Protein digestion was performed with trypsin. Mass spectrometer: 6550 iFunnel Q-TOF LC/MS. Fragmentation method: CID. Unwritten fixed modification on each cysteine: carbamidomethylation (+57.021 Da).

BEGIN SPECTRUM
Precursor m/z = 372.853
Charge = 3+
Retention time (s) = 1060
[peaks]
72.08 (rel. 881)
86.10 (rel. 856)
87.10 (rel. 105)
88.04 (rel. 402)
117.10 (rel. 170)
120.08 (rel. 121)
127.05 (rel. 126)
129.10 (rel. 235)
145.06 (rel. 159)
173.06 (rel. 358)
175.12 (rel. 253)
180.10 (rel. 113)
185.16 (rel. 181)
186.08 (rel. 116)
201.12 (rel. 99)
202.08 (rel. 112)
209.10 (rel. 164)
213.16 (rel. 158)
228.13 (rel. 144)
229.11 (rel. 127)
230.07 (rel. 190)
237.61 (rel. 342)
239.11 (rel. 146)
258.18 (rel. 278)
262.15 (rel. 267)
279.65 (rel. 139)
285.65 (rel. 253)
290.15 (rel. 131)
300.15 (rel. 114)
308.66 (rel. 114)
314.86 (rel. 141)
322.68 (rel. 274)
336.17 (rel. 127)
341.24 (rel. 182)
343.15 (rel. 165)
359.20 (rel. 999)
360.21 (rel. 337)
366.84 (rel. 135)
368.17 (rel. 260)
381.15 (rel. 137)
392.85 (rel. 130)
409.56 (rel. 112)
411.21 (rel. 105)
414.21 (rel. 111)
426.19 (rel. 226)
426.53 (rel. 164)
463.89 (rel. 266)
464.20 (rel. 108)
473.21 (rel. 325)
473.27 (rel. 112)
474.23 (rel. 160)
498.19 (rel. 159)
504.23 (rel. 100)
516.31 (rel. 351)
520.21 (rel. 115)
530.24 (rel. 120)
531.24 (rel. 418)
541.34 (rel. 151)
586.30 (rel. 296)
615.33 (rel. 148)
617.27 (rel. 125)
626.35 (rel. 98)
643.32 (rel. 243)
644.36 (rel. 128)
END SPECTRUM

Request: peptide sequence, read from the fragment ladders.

Taking the precursor at m/z 372.853 with its charge of 3+, we get a neutral mass of 1115.537 Da.

The y ladder begins at 19.018 (water plus a proton) and is read from the C-terminus:
y1 175.12: +156.10 = R
y2 262.15: +87.03 = S
y3 359.20: +97.05 = P
y4 474.23: +115.03 = D
y5 531.24: +57.01 = G
From the last y ion to the whole peptide (MH+): 585.30 = a gap that this step does not resolve

b series | from N-terminus | start H+ (1.007):
b2 209.10: +208.09 = a gap (could be A + H, in either order)
b4 473.21: +264.11 = a gap (could be T + Y, in either order)
b5 586.30: +113.09 = L/I
b6 643.32: +57.02 = G

Sequence with mass gaps: <208.09><264.11>LGDPSR. I and L are not distinguished.

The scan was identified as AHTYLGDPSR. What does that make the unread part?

- AH: calculated 208.096, observed 208.09
- TY: calculated 264.111, observed 264.11
Its calculated mass is 1115.536 Da, and the precursor gives 1115.537.

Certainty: 0.99
Assigned peaks:
ion	m/z
y1 +R	175.12
y2 +S	262.15
y3 +P	359.20
y4 +D	474.23
y4(2+)	237.61
y5 +G	531.24
b2 +AH	209.10
b4 +TY	473.21
b5 +L	586.30
b6 +G	643.32
a6	615.33
L/I immonium	86.10
D immonium	88.04